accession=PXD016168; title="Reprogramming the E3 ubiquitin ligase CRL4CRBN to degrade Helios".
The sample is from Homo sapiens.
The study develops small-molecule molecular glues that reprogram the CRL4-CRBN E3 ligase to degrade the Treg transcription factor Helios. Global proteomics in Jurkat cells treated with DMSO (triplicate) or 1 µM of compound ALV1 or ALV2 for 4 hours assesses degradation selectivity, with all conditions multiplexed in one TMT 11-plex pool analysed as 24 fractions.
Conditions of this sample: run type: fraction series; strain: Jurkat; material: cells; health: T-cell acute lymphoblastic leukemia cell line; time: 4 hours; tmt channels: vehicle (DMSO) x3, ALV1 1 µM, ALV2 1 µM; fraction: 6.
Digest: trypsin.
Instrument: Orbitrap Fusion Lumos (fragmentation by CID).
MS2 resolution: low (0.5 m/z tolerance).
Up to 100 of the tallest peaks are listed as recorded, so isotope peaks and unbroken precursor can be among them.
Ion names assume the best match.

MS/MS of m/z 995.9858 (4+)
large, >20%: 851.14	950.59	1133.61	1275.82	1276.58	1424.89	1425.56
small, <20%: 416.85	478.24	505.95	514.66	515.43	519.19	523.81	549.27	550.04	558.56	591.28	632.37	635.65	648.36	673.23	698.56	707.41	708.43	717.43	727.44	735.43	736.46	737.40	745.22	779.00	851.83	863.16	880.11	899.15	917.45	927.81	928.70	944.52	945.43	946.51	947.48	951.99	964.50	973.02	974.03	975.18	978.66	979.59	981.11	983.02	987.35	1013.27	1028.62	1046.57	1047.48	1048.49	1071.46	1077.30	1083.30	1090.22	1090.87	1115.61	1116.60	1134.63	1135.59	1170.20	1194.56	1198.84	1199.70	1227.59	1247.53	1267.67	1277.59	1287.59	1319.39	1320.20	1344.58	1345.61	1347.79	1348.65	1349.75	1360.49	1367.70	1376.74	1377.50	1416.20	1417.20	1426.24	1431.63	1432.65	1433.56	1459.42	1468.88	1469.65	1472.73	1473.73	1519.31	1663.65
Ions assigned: y19^2 at 1090.22, y20^2 at 1170.20, y23^2 at 1275.82, y23^3 at 851.14, y24^3 at 880.11, y25^2 at 1347.79, y27^2 at 1424.89, y31^3 at 1083.30, b3 at 591.28, b5 at 735.43, b7 at 945.43, b8 at 1046.57, b9 at 1133.61, b11 at 1287.59, b12 at 1344.58, b13 at 1431.63, b18^2 at 950.59, b5-H2O at 717.43, b9-H2O at 1115.61, y27-H2O^3 or y27-NH3^3 at 944.52, b5 M+1 at 736.46, b7 M+1 at 946.51, b8 M+1 at 1047.48, b9-H2O M+1 at 1116.60, b9 M+1 at 1134.63, b12 M+1 at 1345.61
Assignment: (tmt)-FTLGSPLTSPGGSPGGC(cam)PGEETWHQQYGLGHSLSPR (0.90)
Mods: a TMT 6/10/11-plex tag on the N-terminus and carbamidomethylation on C17 | Formula: C172[13C]4H263N48[15N]O55S | Theoretical neutral mass: 3979.9114 Da | Error: +0.7 ppm | Intensity explained: 53% | From protein: Nuclear factor of activated T-cells, cytoplasmic 3 (NFATC3, Q12968) | Protein positions: 203-238 | Species: Homo sapiens | Precursor neutral mass: 3979.914 Da | Order not shown by the fragments: F1-L3, G4-S5, P6-L7, P10-G11, P14-G16, G19-R36